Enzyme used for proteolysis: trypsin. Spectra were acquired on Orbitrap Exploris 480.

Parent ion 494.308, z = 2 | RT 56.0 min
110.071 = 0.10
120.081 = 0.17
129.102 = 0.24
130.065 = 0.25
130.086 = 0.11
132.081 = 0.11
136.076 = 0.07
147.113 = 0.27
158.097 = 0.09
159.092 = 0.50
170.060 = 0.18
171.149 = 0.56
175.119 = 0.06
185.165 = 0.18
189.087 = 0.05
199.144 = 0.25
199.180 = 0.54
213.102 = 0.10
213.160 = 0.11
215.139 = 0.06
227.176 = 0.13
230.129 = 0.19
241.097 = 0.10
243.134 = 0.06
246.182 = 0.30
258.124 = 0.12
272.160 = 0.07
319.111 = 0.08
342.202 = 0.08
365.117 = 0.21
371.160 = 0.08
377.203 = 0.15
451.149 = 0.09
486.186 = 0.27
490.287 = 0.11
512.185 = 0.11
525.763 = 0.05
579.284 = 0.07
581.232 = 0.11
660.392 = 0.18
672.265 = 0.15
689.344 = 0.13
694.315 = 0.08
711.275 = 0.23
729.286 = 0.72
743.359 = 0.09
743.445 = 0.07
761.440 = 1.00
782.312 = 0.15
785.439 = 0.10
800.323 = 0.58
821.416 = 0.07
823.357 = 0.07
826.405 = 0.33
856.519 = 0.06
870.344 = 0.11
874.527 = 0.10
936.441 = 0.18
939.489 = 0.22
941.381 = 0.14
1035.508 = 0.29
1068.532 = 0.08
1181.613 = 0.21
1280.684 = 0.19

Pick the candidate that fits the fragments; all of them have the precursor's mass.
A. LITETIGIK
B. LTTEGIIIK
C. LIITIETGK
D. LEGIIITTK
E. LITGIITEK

The answer is E. A count of matched b and y ions gives 5 for A, 3 for B, 4 for C, 3 for D and 7 for E.

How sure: 99%
Assigned peaks: 147.113 is y(1); 377.203 is y(3); 490.287 is y(4); 660.392 is y(6); 761.440 is y(7); 874.527 is y(8); 227.176 is b(2); 129.102 is y(1)-H2O; 130.086 is y(1)-NH3; 856.519 is y(8)-H2O; 199.180 is a(2); 272.160 is int ITG